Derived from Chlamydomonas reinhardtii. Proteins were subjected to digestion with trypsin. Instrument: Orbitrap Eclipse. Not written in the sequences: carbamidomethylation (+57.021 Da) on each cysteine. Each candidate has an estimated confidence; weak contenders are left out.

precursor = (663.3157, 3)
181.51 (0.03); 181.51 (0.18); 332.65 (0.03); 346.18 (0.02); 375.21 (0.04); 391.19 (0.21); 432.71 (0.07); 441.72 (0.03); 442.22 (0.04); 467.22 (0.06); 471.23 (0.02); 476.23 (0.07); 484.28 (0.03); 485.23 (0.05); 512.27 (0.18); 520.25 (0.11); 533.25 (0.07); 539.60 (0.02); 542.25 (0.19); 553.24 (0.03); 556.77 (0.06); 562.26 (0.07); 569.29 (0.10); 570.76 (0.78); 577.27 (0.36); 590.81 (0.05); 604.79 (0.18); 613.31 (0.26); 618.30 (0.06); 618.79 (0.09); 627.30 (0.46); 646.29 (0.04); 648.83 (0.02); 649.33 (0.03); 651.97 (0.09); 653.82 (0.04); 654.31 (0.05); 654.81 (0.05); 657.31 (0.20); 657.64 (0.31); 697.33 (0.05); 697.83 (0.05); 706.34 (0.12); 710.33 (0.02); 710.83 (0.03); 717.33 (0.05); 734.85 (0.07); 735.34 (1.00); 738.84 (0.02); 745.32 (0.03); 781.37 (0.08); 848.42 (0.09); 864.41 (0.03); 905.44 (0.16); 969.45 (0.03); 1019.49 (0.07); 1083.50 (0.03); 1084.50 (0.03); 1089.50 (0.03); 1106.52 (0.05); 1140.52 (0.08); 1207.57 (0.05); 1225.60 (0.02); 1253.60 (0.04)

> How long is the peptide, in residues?
Residue count: 20.

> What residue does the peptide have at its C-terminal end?
Arginine (R)

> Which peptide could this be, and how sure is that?
#1 FRAHGPDTSNGLASGSSNGR (99%)

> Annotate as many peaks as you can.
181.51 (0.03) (unassigned); 181.51 (0.18) (unassigned); 332.65 (0.03) (y7++); 346.18 (0.02) (y3); 375.21 (0.04) (b3); 391.19 (0.21) (b7++); 432.71 (0.07) (b8-H2O++); 441.72 (0.03) (b8++); 442.22 (0.04) (unassigned); 467.22 (0.06) (unassigned); 471.23 (0.02) (unassigned); 476.23 (0.07) (b9-H2O++); 484.28 (0.03) (a4); 485.23 (0.05) (b9++); 512.27 (0.18) (b4); 520.25 (0.11) (y5); 533.25 (0.07) (b10-H2O++); 539.60 (0.02) (unassigned); 542.25 (0.19) (b10++); 553.24 (0.03) (unassigned); 556.77 (0.06) (unassigned); 562.26 (0.07) (y18+++); 569.29 (0.10) (b5); 570.76 (0.78) (b11++); 577.27 (0.36) (y6); 590.81 (0.05) (unassigned); 604.79 (0.18) (unassigned); 613.31 (0.26) (unassigned); 618.30 (0.06) (b12-H2O++); 618.79 (0.09) (b12-NH3++); 627.30 (0.46) (b12++); 646.29 (0.04) (y7-H2O); 648.83 (0.02) (unassigned); 649.33 (0.03) (unassigned); 651.97 (0.09) (unassigned); 653.82 (0.04) (b13-H2O++); 654.31 (0.05) (b13-NH3++); 654.81 (0.05) (b13-NH3++ M+1); 657.31 (0.20) (precursor-H2O+++); 657.64 (0.31) (precursor-NH3+++); 697.33 (0.05) (b14-H2O++); 697.83 (0.05) (b14-H2O++ M+1); 706.34 (0.12) (b14++); 710.33 (0.02) (y15++); 710.83 (0.03) (y15++ M+1); 717.33 (0.05) (y8-H2O); 734.85 (0.07) (b15++); 735.34 (1.00) (y8); 738.84 (0.02) (y16++); 745.32 (0.03) (unassigned); 781.37 (0.08) (b7); 848.42 (0.09) (y9); 864.41 (0.03) (b8-H2O); 905.44 (0.16) (y10); 969.45 (0.03) (b9); 1019.49 (0.07) (y11); 1083.50 (0.03) (b10); 1084.50 (0.03) (b10 M+1); 1089.50 (0.03) (y12-NH3); 1106.52 (0.05) (y12); 1140.52 (0.08) (b11); 1207.57 (0.05) (y13); 1225.60 (0.02) (a12); 1253.60 (0.04) (b12)